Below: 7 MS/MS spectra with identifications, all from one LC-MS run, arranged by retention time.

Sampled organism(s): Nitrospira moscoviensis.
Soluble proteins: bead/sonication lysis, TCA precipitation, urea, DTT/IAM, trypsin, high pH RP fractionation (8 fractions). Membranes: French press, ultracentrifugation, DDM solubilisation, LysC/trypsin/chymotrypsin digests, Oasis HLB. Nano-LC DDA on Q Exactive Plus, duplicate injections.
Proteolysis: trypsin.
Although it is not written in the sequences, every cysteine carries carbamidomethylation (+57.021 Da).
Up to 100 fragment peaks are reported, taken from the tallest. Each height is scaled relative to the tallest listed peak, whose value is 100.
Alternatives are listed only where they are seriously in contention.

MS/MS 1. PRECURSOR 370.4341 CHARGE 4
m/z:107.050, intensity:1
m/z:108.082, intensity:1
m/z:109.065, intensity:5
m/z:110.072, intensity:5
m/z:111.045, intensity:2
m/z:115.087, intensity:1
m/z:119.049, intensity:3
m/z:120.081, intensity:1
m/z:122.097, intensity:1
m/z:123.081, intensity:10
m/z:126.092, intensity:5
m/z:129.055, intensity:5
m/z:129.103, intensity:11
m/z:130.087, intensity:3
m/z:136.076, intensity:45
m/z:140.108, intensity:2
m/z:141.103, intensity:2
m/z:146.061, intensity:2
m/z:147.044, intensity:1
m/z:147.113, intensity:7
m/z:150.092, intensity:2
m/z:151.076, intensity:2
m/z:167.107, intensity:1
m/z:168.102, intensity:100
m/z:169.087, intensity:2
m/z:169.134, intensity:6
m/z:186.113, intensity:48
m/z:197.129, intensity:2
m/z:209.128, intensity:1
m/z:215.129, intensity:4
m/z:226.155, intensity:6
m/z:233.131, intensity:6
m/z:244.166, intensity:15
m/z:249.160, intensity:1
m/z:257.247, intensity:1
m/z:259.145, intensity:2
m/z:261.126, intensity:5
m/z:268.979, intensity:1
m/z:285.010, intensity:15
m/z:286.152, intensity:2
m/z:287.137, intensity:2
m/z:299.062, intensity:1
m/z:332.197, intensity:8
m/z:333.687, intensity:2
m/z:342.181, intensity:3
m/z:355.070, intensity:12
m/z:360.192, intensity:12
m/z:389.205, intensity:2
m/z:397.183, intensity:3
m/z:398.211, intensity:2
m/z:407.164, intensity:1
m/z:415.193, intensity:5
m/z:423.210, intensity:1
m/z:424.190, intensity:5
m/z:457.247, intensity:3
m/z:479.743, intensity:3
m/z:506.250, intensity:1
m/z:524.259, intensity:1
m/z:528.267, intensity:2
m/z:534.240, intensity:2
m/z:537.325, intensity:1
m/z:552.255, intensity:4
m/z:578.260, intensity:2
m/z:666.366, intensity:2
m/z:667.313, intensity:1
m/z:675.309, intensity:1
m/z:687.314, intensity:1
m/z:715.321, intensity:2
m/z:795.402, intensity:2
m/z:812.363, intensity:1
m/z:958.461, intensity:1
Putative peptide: M(ox)LYPYEERHPK (99%)
Matched peaks: y1 at 147.113, y2 at 244.166, y4 at 537.325, y5 at 666.366, y5++ at 333.687, y6 at 795.402, y6++ at 398.211, y7 at 958.461, y7++ at 479.743, y8++ at 528.267, b2 at 261.126, b3 at 424.190, y1-H2O at 129.103, y1-NH3 at 130.087, y2-H2O at 226.155, y6-H2O++ at 389.205, b2-CH4SO at 197.129, b3-CH4SO at 360.192, b4-CH4SO at 457.247, a2 at 233.131, internal-EER-H2O at 397.183, internal-EER at 415.193, internal-ERH at 423.210, internal-EERH at 552.255, internal-YEER at 578.260, internal-PYEER at 675.309, internal-PYEERH at 812.363, imm. H at 110.072, imm. Y at 136.076

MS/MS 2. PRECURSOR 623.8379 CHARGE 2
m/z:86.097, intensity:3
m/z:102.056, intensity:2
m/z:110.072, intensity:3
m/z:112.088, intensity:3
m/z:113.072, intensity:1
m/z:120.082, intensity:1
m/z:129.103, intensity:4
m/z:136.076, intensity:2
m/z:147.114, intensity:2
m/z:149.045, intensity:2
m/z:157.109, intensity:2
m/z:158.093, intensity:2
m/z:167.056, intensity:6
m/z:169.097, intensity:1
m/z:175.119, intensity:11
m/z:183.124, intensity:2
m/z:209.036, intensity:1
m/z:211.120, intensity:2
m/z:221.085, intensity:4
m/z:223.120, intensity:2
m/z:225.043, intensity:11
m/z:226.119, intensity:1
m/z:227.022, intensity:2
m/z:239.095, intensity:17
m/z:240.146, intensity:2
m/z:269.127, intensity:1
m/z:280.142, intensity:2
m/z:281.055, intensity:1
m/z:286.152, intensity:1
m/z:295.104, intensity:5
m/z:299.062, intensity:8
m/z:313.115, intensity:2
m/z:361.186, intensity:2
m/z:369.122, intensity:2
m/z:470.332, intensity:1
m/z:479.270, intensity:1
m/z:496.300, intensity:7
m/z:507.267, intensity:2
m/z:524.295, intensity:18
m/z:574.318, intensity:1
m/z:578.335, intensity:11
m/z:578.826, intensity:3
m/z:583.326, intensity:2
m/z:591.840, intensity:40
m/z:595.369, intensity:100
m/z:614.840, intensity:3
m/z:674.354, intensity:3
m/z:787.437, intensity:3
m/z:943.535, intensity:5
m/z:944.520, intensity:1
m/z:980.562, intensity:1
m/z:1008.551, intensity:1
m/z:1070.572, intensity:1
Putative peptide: M(ox)RGVLGNLSQR (90%)
Matched peaks: y1 at 175.119, y6 at 674.354, y7 at 787.437, y9 at 943.535, y1-H2O at 157.109, y1-NH3 at 158.093, y2-NH3 at 286.152, b2-CH4SO at 240.146, parent-CH4SO++ at 591.840, parent-H2O++ at 614.840, imm. L/I at 86.097, imm. R-NH3 at 112.088

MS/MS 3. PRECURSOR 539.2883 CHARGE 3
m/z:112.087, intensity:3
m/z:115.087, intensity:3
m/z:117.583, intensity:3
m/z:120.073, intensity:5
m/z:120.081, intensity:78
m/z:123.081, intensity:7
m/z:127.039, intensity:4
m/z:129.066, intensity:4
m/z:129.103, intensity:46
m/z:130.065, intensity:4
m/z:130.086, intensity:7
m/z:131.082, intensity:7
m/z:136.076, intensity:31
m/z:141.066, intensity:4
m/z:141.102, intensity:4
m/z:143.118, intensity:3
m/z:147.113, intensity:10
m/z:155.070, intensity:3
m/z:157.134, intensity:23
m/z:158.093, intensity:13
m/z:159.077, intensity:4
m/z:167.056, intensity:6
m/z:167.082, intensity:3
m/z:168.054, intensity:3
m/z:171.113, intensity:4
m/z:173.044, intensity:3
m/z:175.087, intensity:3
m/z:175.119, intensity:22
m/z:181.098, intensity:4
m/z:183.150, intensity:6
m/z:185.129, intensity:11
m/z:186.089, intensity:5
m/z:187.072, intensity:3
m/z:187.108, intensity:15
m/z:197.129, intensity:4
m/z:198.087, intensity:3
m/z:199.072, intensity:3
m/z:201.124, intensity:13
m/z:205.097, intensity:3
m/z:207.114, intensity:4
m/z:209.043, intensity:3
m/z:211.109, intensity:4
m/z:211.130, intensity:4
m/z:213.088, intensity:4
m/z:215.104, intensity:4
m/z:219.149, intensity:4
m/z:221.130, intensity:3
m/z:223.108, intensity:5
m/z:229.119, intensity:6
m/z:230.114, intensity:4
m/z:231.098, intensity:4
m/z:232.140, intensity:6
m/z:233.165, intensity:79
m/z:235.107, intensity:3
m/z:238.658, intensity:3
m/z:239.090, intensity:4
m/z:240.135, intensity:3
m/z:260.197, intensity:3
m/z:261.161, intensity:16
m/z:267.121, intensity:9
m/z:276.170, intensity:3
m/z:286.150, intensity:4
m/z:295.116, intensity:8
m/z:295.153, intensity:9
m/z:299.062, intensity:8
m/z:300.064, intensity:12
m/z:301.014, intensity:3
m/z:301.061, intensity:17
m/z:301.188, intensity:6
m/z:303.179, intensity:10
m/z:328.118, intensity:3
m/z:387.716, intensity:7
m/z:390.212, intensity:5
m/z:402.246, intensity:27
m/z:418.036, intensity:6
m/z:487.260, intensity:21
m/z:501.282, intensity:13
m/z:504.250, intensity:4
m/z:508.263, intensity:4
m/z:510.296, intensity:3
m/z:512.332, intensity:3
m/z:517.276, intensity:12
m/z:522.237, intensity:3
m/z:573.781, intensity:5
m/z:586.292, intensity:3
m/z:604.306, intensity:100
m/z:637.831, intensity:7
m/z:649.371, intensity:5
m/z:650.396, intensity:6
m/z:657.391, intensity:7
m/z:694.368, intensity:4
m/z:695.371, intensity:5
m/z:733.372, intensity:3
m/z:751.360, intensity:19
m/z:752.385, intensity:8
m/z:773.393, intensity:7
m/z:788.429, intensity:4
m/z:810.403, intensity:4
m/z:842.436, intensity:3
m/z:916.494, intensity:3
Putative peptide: DLLKEQDLRDQSR (90%)
Matched peaks: y1 at 175.119, y3 at 390.212, y6++ at 387.716, y9++ at 573.781, y10++ at 637.831, y11++ at 694.368, b2 at 229.119, b7 at 842.436, y1-NH3 at 158.093, b2-H2O at 211.109, a2 at 201.124, imm. R-NH3 at 112.087

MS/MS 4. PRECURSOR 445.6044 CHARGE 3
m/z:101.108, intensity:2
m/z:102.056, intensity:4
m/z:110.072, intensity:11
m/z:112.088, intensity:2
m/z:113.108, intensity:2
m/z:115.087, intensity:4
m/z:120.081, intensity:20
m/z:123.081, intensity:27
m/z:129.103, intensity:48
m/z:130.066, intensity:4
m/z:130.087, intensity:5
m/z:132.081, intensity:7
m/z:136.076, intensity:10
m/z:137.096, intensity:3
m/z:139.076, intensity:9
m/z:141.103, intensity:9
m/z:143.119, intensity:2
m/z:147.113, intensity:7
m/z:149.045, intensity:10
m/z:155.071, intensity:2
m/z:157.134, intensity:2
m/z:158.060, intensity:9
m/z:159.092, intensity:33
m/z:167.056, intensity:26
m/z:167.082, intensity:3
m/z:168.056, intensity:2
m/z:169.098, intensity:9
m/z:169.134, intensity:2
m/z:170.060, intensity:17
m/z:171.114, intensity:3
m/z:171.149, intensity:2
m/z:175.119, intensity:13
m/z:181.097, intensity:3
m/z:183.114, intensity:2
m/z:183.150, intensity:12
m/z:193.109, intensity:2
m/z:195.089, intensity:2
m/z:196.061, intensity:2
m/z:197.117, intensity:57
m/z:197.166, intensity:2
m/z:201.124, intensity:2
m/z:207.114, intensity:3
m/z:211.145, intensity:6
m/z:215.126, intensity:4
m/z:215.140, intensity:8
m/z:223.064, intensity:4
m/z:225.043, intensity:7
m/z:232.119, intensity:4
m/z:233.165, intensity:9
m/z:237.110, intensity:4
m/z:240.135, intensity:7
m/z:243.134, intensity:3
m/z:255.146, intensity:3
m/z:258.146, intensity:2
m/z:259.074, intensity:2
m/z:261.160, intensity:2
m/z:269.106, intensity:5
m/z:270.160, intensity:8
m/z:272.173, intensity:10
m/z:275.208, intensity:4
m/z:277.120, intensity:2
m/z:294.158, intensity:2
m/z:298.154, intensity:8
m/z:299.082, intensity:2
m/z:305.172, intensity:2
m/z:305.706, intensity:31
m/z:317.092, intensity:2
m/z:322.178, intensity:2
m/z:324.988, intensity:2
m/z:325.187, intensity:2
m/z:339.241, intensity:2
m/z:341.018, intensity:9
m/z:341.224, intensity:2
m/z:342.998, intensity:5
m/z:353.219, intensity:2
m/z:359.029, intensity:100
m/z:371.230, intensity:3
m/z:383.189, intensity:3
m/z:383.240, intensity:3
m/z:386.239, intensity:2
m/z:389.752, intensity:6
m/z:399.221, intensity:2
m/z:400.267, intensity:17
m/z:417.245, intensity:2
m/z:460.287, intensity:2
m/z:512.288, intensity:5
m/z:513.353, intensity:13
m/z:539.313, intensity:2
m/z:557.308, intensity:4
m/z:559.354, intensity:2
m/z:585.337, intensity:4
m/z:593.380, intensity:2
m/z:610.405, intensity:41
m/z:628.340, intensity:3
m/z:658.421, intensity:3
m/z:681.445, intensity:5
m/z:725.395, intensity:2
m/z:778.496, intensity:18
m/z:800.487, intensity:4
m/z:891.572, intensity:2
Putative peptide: WKELPAPIKPR (99%)
Matched peaks: y1 at 175.119, y2 at 272.173, y3 at 400.267, y4 at 513.353, y5 at 610.405, y5++ at 305.706, y6 at 681.445, y6++ at 341.224, y7 at 778.496, y7++ at 389.752, y8 at 891.572, b4 at 557.308, b6 at 725.395, y2-NH3 at 255.146, y3-NH3 at 383.240, y5-NH3 at 593.380, b2-NH3 at 298.154, internal-PIK at 339.241, internal-KEL-H2O at 353.219, internal-KEL at 371.230, imm. K at 101.108, imm. E at 102.056, imm. R-NH3 at 112.088, imm. W at 159.092

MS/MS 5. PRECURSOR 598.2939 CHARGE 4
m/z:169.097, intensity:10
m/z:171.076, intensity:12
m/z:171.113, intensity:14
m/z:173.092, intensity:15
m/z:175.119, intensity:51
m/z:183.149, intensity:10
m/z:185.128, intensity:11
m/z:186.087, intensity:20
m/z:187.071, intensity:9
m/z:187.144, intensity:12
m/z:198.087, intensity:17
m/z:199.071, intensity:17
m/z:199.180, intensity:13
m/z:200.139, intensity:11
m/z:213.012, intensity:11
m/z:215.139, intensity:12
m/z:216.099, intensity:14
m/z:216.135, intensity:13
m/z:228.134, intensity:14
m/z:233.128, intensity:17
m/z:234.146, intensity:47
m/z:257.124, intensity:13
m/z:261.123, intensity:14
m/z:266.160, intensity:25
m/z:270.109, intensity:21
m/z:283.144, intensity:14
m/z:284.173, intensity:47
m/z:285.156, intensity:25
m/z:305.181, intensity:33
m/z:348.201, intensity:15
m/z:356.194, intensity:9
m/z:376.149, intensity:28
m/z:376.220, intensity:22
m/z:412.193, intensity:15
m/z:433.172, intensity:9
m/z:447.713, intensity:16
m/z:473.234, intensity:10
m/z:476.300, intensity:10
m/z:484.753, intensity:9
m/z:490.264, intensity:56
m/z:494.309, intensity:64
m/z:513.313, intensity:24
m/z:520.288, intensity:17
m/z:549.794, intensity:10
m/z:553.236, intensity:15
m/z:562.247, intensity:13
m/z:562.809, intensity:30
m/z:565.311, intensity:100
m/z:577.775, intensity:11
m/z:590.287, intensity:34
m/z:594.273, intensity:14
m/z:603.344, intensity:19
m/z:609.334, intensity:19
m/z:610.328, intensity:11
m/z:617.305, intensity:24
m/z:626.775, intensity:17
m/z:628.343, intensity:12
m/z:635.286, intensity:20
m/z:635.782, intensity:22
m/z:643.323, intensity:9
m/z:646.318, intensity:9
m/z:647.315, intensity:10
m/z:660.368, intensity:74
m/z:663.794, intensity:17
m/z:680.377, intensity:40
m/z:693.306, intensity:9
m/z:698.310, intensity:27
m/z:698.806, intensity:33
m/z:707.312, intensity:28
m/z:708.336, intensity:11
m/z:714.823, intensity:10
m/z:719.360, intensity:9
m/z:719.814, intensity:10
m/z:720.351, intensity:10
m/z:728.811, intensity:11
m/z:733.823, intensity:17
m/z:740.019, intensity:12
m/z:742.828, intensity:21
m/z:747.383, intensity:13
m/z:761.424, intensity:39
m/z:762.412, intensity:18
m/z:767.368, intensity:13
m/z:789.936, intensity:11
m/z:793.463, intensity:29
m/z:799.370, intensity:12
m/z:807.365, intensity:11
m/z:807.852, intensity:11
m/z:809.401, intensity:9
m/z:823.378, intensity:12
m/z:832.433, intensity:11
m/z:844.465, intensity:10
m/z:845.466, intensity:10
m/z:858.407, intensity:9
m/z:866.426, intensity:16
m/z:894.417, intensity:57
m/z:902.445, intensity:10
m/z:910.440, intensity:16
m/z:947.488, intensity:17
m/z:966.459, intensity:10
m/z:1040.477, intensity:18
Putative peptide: GVQSSEGQHRETFWTGINAASK (99%)
Matched peaks: y2 at 234.146, y3 at 305.181, y4 at 376.220, y5 at 490.264, y6 at 603.344, y7 at 660.368, y8 at 761.424, y9 at 947.488, y14++ at 809.401, y17++ at 966.459, b3 at 285.156, b16++ at 894.417, y2-H2O at 216.135, y5-NH3 at 473.234, internal-NAA at 257.124, internal-GINA at 356.194

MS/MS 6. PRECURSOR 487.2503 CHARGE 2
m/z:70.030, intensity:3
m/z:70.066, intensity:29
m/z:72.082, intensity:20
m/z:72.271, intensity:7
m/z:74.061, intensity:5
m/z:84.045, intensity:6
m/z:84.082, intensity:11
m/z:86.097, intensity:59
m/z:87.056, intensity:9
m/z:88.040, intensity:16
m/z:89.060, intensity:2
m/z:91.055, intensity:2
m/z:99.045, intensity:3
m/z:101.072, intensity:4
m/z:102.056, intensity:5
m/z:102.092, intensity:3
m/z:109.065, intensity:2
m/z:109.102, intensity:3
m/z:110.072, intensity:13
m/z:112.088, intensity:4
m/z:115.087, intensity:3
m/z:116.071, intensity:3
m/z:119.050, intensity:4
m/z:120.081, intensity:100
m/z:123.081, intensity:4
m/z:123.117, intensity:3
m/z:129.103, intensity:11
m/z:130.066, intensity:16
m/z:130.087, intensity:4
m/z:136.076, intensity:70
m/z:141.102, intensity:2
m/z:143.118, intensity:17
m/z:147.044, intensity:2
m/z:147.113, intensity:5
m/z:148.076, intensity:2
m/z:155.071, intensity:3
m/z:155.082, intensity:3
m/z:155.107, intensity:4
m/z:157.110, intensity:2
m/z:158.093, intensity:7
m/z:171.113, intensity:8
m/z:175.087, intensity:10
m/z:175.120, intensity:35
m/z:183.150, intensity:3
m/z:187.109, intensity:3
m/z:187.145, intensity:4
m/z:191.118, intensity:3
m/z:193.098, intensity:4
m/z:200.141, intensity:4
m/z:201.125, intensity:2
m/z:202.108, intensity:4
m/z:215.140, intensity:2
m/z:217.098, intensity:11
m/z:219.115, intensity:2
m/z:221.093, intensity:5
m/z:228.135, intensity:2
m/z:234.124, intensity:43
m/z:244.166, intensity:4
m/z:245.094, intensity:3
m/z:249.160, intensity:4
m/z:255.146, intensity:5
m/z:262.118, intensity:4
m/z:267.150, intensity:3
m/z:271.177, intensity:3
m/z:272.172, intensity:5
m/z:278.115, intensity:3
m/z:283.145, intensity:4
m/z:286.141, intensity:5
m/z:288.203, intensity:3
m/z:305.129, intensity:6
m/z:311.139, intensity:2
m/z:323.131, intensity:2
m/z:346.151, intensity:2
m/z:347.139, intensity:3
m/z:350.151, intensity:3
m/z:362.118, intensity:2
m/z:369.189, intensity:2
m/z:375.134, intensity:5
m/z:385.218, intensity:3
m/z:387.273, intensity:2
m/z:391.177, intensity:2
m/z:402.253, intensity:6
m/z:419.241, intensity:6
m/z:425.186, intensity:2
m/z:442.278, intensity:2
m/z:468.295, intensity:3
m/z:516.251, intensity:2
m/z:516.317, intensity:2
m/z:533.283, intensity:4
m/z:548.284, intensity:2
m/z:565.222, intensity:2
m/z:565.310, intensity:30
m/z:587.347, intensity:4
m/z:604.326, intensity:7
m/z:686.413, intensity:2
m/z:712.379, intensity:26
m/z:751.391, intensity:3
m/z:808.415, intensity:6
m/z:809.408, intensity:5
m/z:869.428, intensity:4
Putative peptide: NFFYNLR (98%)
Matched peaks: y1 at 175.120, y2 at 288.203, y4 at 565.310, y5 at 712.379, b2 at 262.118, y1-H2O at 157.110, y1-NH3 at 158.093, y2-NH3 at 271.177, y3-NH3 at 385.218, y4-NH3 at 548.284, b2-NH3 at 245.094, b3-H2O at 391.177, a1 at 87.056, a2 at 234.124, internal-NL-CO at 200.141, internal-NL at 228.135, internal-YN at 278.115, internal-FY-CO at 283.145, internal-FY at 311.139, internal-FYN at 425.186, imm. L/I at 86.097, imm. R-NH3 at 112.088, imm. F at 120.081, imm. Y at 136.076
Apparently also in the isolation window: YGFANPFR [z=2] - b2 at 221.093, y3 at 419.241, y4 at 533.283, y6 at 751.391, y7 at 808.415

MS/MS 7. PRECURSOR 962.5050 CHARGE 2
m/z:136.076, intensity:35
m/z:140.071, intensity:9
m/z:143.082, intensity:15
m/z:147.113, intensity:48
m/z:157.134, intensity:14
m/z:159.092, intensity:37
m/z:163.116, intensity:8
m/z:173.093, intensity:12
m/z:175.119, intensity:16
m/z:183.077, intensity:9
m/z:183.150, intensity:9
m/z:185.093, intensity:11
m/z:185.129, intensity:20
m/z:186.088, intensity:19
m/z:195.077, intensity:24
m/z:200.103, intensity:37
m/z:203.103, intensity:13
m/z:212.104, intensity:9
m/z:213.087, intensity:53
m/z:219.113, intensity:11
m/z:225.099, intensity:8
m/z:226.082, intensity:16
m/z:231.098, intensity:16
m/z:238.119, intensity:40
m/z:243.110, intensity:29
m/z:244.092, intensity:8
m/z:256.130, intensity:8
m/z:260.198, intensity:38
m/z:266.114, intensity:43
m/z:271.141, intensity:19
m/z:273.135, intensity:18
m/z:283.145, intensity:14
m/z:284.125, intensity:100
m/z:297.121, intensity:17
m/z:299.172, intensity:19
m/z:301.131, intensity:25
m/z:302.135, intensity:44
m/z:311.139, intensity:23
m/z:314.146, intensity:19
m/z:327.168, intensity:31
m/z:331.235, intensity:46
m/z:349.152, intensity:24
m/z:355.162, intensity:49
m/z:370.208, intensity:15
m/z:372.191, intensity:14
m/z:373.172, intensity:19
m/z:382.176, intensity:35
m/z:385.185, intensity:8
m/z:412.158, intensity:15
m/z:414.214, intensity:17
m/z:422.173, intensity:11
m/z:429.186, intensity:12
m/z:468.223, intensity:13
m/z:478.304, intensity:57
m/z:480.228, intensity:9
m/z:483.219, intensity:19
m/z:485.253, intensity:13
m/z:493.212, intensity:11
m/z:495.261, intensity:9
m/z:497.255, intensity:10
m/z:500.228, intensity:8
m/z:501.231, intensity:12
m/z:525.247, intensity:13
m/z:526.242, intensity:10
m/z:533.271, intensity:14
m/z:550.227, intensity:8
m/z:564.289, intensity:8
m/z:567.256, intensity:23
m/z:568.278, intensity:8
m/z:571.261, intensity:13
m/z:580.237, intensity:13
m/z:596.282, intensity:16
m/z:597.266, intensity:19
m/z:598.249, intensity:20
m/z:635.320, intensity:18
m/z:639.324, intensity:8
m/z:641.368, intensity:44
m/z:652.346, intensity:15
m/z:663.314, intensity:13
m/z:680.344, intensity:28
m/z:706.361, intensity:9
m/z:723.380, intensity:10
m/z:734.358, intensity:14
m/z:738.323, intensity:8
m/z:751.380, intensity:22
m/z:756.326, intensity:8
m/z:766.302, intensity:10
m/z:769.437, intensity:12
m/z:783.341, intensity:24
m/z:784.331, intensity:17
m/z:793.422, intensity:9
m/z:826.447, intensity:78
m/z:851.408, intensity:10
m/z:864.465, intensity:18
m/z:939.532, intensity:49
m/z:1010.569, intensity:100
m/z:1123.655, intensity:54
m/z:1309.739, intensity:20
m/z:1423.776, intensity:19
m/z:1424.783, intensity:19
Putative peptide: ETAAQNWIALGQYFAIK (99%)
Matched peaks: y1 at 147.113, y2 at 260.198, y3 at 331.235, y4 at 478.304, y5 at 641.368, y7 at 826.447, y8 at 939.532, y9 at 1010.569, y10 at 1123.655, y11 at 1309.739, y12 at 1423.776, b2 at 231.098, b3 at 302.135, b4 at 373.172, b5 at 501.231, b2-H2O at 213.087, b3-H2O at 284.125, b4-H2O at 355.162, b5-H2O at 483.219, b6-H2O at 597.266, b6-NH3 at 598.249, b7-H2O at 783.341, b7-NH3 at 784.331, a2 at 203.103, internal-AA at 143.082, internal-IA-CO at 157.134, internal-TA at 173.093, internal-IA at 185.129, internal-GQ at 186.088, internal-AQ at 200.103, internal-FA at 219.113, internal-QN at 243.110, internal-AAQ at 271.141, internal-NW-CO at 273.135, internal-YF-CO at 283.145, internal-LGQ at 299.172, internal-NW at 301.131, internal-YF at 311.139, internal-AQN at 314.146, internal-GQY at 349.152, internal-ALGQ at 370.208, internal-TAAQ at 372.191, internal-YFA at 382.176, internal-AAQN at 385.185, internal-NWI at 414.214, internal-QNW at 429.186, internal-NWIA at 485.253, internal-YFAI at 495.261, internal-AQNW at 500.228, imm. Y at 136.076, imm. W at 159.092, y12 M+1 at 1424.783